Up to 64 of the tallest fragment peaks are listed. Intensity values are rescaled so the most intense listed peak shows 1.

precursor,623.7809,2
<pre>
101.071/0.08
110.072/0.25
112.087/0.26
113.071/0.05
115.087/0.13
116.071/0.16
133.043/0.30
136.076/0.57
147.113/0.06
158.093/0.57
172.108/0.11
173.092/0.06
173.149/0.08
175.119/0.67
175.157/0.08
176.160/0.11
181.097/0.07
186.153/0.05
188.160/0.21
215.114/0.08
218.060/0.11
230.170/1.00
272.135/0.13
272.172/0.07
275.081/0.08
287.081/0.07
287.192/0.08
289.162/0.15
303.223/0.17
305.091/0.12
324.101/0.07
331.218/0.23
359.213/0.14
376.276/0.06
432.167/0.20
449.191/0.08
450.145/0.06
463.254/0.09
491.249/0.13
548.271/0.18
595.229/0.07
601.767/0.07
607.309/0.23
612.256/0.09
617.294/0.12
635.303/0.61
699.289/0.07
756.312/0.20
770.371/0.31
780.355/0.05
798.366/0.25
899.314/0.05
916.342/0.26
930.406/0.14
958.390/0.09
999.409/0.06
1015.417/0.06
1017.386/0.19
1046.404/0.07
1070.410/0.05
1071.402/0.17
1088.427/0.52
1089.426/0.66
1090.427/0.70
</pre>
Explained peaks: Imm-R-NH3 112.087, Imm-C(cam) 133.043, Imm-Y 136.076, y1-NH3 158.093, y1 175.119, y2-NH3 215.114, internal C(+57.02)G 218.060, cleaved tag 230.170, y3-NH3 272.135, internal C(+57.02)GG 275.081, internal C(+57.02)GS-H2O 287.081, y3 289.162, a1 303.223, internal C(+57.02)GS 305.091, internal YC(+57.02) 324.101, b1 331.218, y4-NH3 432.167, y4 449.191, a2 463.254, b2 491.249, b3 548.271, y5-NH3 595.229, a4 607.309, y5 612.256, b4-H2O 617.294, b4 635.303, y6 699.289, y7 756.312, a5 770.371, b5-H2O 780.355, b5 798.366, y8-NH3 899.314, y8 916.342, a6 930.406, b6 958.390, b7 1015.417
Interpretation: (+229.16)-TC(+57.02)GSYC(+57.02)GGR, probability 99%
Mods: a TMT 6/10/11-plex tag on the N-terminus, carbamidomethylation on C2 and carbamidomethylation on C6; Theoretical neutral mass: 1245.5433 Da; Mass error: +3.1 ppm; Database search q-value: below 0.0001; Source protein: Keratin, type II cuticular Hb6 (Krt86, P97861); Residues: 2-10; Measured neutral mass: 1245.547 Da

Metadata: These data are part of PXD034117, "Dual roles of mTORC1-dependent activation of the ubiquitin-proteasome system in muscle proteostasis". The analysed material came from Mus musculus. Conditions of this sample: material: skeletal muscle. Proteolysis was carried out with trypsin. Spectra from Q Exactive HF.